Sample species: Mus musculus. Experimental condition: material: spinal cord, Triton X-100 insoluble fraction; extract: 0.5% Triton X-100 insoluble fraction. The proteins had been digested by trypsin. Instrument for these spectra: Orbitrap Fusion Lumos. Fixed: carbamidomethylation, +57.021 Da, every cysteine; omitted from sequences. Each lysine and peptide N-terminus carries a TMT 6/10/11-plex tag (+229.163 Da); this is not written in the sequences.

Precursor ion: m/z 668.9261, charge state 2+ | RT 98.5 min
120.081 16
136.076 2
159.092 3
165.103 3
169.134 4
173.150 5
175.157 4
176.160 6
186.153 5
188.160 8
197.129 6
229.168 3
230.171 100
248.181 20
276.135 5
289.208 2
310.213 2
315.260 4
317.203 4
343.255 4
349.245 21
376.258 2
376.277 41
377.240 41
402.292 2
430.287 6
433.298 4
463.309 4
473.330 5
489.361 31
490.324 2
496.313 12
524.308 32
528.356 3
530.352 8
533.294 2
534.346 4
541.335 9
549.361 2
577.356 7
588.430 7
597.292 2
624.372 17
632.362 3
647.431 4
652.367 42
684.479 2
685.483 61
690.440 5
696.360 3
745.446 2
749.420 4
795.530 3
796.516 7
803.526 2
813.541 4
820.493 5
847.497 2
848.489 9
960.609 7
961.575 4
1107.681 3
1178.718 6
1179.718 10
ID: FFQPVLK (secure, 99%)
Precursor mass error: +4.2 ppm | Explained intensity: 73% | Bonds covered: 6 of 6 | Taxon: Mus musculus
What each peak is: 376.28 y1 | 489.36 y2 | 588.43 y3 | 685.48 y4 | 813.54 y5 | 960.61 y6 | 377.24 b1 | 524.31 b2 | 652.37 b3 | 749.42 b4 | 848.49 b5 | 961.58 b6 | 796.52 y5-NH3 | 349.25 a1 | 496.31 a2 | 624.37 a3 | 820.49 a5 | 169.13 internal PV-CO | 197.13 internal PV | 276.14 internal FQ | 310.21 internal PVL | 120.08 F immonium | 230.17 tag ion